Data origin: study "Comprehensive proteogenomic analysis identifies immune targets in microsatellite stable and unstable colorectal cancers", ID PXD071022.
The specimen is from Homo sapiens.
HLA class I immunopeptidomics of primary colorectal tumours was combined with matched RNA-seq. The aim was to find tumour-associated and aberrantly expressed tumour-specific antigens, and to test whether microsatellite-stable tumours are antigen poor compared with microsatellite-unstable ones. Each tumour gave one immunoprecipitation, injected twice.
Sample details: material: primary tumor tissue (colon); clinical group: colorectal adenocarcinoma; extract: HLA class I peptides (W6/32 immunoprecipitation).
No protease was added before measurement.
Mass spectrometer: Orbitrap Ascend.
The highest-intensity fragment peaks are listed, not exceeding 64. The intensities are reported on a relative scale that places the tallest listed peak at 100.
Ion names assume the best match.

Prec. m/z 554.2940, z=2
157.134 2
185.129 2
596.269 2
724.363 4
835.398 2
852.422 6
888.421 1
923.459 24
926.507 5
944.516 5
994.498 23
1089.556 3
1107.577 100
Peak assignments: {"y4": 596.269, "y5": 724.363, "y6": 852.422, "y7": 923.459, "y8": 994.498, "b2": 185.129, "b8": 926.507, "y6-NH3": 835.398, "a2": 157.134, "p": 1107.577}
Best hit: IAAQKREEY 99%
Monoisotopic mass: 1106.5720 Da; Source protein: Abnormal spindle-like microcephaly-associated protein (ASPM, Q8IZT6); Measured neutral mass: 1106.573 Da